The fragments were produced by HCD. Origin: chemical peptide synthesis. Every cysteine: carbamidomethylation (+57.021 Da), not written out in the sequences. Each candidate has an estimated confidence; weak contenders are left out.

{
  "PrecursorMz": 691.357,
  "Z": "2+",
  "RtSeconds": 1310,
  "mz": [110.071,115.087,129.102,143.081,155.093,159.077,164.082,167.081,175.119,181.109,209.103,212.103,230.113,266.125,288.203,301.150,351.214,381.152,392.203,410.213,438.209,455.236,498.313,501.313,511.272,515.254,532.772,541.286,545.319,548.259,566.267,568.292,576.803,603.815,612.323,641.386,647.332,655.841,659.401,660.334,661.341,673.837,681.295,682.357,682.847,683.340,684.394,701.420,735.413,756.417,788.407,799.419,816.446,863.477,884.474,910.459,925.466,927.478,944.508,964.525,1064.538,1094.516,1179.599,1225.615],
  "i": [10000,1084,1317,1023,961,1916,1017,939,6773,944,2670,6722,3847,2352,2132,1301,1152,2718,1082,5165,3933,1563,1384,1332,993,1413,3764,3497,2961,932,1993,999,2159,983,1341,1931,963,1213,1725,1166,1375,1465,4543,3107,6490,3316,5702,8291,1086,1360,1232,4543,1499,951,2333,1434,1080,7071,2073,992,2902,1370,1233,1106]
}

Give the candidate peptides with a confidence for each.
ASAAHQDWARLR (99%)

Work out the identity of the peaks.
175.119 y(1), 288.203 y(2), 701.420 y(5), 816.446 y(6), 944.508 y(7), 541.286 y(8)++, 576.803 y(9)++, 612.323 y(10)++, 655.841 y(11)++, 159.077 b(2), 230.113 b(3), 301.150 b(4), 438.209 b(5), 566.267 b(6), 681.295 b(7), 1094.516 b(10), 498.313 y(4)-NH3, 684.394 y(5)-NH3, 799.419 y(6)-NH3, 927.478 y(7)-NH3, 1064.538 y(8)-NH3, 532.772 y(8)-NH3++, 568.292 y(9)-NH3++, 603.815 y(10)-NH3++, 212.103 b(3)-H2O, 548.259 b(6)-H2O, 410.213 a(5), 682.357 precursor-H2O++, 682.847 precursor-NH3++, 115.087 int AA-CO, 143.081 int AA, 181.109 int AH-CO, 209.103 int AH, 266.125 int HQ, 381.152 int HQD, 110.071 immonium H

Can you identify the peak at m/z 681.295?
Peak m/z 681.295 -> b(7): the first 7 residues (ASAAHQD), charge 1+.

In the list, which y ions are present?
y1, y2, y5, y6, y7, y8, y9, y10 and y11.